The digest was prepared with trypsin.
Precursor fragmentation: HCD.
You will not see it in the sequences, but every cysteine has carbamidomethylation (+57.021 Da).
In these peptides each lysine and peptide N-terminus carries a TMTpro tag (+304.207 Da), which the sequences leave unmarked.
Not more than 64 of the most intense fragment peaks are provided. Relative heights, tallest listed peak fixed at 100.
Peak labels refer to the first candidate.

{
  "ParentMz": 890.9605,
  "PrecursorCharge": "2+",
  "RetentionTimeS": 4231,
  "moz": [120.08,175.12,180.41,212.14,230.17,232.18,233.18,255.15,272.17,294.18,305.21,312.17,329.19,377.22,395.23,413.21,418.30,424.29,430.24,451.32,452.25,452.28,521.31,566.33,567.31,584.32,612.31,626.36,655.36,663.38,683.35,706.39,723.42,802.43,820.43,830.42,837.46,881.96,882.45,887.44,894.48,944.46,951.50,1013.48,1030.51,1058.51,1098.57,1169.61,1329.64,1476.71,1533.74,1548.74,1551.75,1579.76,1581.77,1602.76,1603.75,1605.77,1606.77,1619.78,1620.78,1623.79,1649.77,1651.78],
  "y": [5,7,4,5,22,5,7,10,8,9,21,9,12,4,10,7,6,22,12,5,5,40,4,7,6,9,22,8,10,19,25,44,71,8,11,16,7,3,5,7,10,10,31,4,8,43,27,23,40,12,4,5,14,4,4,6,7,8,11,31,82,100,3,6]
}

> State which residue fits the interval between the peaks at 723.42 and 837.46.
The observed gap, 114.04, agrees with the residue mass of asparagine (N), 114.04.

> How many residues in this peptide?
14 residues long.

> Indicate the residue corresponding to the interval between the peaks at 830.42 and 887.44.
It works out to 57.02, which fits glycine (G) (residue mass 57.02).

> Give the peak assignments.
ion	m/z
y1 +R	175.12
y2 +P	272.17
y3 +G	329.19
y4 +T	430.24
y6 +PV	626.36
y7 +P	723.42
y8 +N	837.46
y9 +G	894.48
y10 +G	951.50
y11 +F	1098.57
y12 +A	1169.61
y13 +C	1329.64
b1 +F	452.28
b2 +C	612.31
b3 +A	683.35
b4 +F	830.42
b5 +G	887.44
b6 +G	944.46
b7 +N	1058.51
y2-NH3	255.15
y3-NH3	312.17
y4-NH3	413.21
y7-NH3	706.39
y8-NH3	820.43
a1	424.29
a2	584.32
a3	655.36
a4	802.43
a7	1030.51
precursor-H2O²⁺	881.96
precursor-NH3²⁺	882.45
int(PPV)	294.18
int(PPVT)	395.23
int(PPVTG)	452.25
imm F	120.08
intact tag	305.21

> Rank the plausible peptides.
1. FCAFGGNPPVTGPR (confident)

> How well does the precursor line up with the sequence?
The calculated m/z comes out at 890.9598, for an error of +0.7 ppm.

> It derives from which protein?
DNA-directed RNA polymerase I subunit RPA34 (POLR1G, O15446, Homo sapiens), residues 149 to 162.